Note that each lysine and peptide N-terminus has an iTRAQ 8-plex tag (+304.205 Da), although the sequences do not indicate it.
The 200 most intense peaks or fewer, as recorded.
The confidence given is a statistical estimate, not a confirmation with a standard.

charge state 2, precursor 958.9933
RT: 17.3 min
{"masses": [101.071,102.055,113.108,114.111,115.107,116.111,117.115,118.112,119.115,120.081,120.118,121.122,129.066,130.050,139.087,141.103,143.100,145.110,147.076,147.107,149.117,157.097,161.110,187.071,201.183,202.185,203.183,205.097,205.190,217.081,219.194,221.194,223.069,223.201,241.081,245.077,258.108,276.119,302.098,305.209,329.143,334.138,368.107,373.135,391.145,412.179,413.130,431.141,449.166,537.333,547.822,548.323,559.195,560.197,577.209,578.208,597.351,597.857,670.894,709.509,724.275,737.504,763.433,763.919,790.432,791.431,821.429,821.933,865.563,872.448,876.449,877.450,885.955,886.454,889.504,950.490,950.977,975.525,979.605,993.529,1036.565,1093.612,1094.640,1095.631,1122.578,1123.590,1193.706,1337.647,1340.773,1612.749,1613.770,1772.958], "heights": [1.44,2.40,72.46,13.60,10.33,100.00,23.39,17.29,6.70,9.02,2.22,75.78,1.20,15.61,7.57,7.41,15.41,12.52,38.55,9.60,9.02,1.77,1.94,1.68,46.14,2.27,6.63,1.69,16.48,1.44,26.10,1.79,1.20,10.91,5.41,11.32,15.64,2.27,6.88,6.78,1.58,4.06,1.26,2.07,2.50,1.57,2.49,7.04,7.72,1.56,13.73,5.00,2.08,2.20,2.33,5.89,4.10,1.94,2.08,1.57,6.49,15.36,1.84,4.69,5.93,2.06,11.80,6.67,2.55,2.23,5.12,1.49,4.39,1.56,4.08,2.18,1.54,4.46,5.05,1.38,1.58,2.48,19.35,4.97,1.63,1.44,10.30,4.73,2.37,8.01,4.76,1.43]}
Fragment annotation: 147.08 [y1 +Q], 276.12 [y2 +E], 391.15 [y3 +D], 577.21 [y5 +GE], 724.28 [y6 +F], 737.50 [b1 +K], 865.56 [b2 +Q], 979.61 [b3 +N], 1094.64 [b4 +D], 1193.71 [b5 +V], 597.35 [b5++], 1340.77 [b6 +F], 670.89 [b6++], 763.92 [b8++ +GE], 821.43 [b9++ +D], 885.96 [b10++ +E], 129.07 [y1-H2O], 130.05 [y1-NH3], 258.11 [y2-H2O], 373.14 [y3-H2O], 559.20 [y5-H2O], 709.51 [a1], 950.49 [p-NH3++], 302.10 [int(GED)], 329.14 [int(NDV)], 334.14 [int(FGE)], 431.14 [int(GEDE)], 449.17 [int(FGED)], 101.07 [Imm-Q], 102.06 [Imm-E], 305.21 [whole tag], 113.11 [reporter], 114.11 [reporter], 115.11 [reporter], 116.11 [reporter], 117.12 [reporter], 118.11 [reporter], 119.12 [reporter], 120.12 [reporter], 121.12 [reporter], 597.86 [b5++ isotope], 821.93 [b9++ isotope], 886.45 [b10++ isotope]
Possible sequences:
1. KQNDVFGEDEQ: 99%
PTMs: only the fixed ones
Elemental formula: C68[13C]14H129N21[15N]2O29
Matched intensity: 64%
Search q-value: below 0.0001
Stretches of unproven order: G7-E8

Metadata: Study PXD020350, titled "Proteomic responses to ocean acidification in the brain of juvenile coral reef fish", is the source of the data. The biological material was derived from Acanthochromis polyacanthus. The sample: material: whole brain; time: juvenile, 5 weeks old; extract: protein, tryptic peptides, SCX fractionated; mixed channels: control and elevated CO2 (short-term, long-term, inter-generational) for sensitive and tolerant parental phenotypes. Digestion protease: trypsin. Instrument used: Q Exactive HF.